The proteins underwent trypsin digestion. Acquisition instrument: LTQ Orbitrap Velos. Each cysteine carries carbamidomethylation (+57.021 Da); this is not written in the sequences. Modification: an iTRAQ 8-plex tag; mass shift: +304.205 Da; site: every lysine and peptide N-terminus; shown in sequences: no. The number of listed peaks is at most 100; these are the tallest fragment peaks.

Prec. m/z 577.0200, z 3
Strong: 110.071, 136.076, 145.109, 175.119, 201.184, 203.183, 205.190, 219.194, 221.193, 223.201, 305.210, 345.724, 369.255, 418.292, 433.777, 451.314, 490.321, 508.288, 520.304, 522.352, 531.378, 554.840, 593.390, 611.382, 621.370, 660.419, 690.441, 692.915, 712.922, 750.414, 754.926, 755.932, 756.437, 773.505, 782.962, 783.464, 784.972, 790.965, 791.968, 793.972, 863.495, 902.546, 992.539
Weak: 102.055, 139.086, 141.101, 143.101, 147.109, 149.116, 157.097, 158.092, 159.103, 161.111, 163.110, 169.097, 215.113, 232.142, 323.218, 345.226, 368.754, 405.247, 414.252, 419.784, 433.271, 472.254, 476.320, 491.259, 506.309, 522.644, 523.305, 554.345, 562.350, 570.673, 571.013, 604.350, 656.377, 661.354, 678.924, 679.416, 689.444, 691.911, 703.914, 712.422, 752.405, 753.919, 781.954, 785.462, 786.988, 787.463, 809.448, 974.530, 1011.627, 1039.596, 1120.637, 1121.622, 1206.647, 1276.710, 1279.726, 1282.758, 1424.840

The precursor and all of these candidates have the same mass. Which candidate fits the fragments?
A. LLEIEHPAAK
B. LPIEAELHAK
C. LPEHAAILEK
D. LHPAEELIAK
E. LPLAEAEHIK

The answer is A, LLEIEHPAAK. Looking at matched b and y ions, we get 15 for A, 5 for B, 3 for C, 5 for D and 3 for E.

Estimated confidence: 99%
Annotated peaks: imm E at 102.055, imm H at 110.071, tag ion at 305.210, y4(2+) at 345.724, y5(2+) at 414.252, b1 at 418.292, y1 at 451.314, b6(2+) at 520.304, y2 at 522.352, b2 at 531.378, precursor-18(3+) at 571.013, y3 at 593.390, b8(2+) at 604.350, y9(2+) at 656.377, b3 at 660.419, y4 at 690.441, b4 at 773.505, b5 at 902.546, b6 at 1039.596
Looks chimeric with: KEIELYIGR/3 at m/z 577.02, with y1 at 175.119, y4 at 508.288, y5 at 621.370, y6 at 750.414, y7 at 863.495, y8 at 992.539